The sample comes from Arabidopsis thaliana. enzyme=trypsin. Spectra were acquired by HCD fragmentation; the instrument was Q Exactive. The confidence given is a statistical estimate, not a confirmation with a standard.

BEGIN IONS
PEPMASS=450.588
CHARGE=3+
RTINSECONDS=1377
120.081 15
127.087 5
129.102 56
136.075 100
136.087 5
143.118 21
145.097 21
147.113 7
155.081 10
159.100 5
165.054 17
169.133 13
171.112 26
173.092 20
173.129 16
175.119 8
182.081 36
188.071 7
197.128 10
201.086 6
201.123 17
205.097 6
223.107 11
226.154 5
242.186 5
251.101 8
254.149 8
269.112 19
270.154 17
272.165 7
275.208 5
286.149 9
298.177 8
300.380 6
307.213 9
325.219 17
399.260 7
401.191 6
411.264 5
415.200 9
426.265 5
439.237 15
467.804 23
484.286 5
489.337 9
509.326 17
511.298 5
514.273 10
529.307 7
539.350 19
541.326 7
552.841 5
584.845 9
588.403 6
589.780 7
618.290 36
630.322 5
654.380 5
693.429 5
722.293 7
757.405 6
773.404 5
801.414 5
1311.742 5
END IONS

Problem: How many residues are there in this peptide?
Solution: Residues: 12.

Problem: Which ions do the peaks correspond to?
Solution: 182.08 (y1), 269.11 (y2), 226.15 (b2), 325.22 (b3), 426.27 (b4), 539.35 (b5), 411.26 (b8 2+), 467.80 (b9 2+), 541.33 (b10 2+), 584.85 (b11 2+), 251.10 (y2-H2O), 307.21 (b3-H2O), 415.20 (int PGIM(ox)), 136.08 (immonium Y)

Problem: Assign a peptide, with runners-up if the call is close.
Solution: KPVTLKPGIM(ox)SY - very likely